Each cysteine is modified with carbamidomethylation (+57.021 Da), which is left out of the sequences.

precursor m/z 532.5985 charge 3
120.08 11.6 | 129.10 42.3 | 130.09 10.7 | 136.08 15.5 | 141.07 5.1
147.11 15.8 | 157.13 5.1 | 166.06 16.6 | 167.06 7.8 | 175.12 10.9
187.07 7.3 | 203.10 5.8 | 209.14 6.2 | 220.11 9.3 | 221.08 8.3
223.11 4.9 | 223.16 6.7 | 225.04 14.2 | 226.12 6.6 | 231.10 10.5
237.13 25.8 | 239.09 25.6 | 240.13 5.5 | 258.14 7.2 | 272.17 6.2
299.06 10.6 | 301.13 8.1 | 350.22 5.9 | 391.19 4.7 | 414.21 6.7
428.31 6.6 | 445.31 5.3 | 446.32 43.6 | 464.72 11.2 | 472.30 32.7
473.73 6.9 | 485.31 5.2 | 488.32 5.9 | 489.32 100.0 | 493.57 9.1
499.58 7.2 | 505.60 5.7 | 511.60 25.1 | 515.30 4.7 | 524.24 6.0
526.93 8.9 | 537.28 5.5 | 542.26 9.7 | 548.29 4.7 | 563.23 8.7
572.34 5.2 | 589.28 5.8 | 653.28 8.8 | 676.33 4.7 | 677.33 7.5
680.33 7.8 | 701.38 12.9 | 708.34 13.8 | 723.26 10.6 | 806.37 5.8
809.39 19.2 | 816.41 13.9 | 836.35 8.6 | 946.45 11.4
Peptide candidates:
1. VHIYHHTGNNTFR (confidence 0.99)
Chemical formula: C71H102N24O19 | Calculated mass: 1594.7753 Da | Precursor error: -1.0 ppm | Bond coverage: 9 of 12 | Neutral mass: 1594.774 Da | Residues the ladder does not order: G8-N9, N10-F12
Marked peaks:
m/z 120.08: imm F
m/z 136.08: imm Y
m/z 175.12: y1
m/z 209.14: a2
m/z 237.13: b2
m/z 350.22: b3
m/z 414.21: int HIY
m/z 464.72: y8-H2O^2
m/z 473.73: y8^2
m/z 499.58: y12^3
m/z 526.93: parent-NH3^3
m/z 537.28: y4
m/z 542.26: y9^2
m/z 680.33: y11^2
m/z 708.34: y6
m/z 809.39: y7
m/z 946.45: y8

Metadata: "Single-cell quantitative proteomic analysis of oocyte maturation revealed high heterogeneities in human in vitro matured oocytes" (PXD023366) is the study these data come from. Sampled organism(s): Homo sapiens. Conditions of this sample: material: oocyte (single cell); time: metaphase II; treatment: in vitro maturation. The proteins had been digested by trypsin. Precursors were fragmented using HCD; instrument: Q Exactive HF.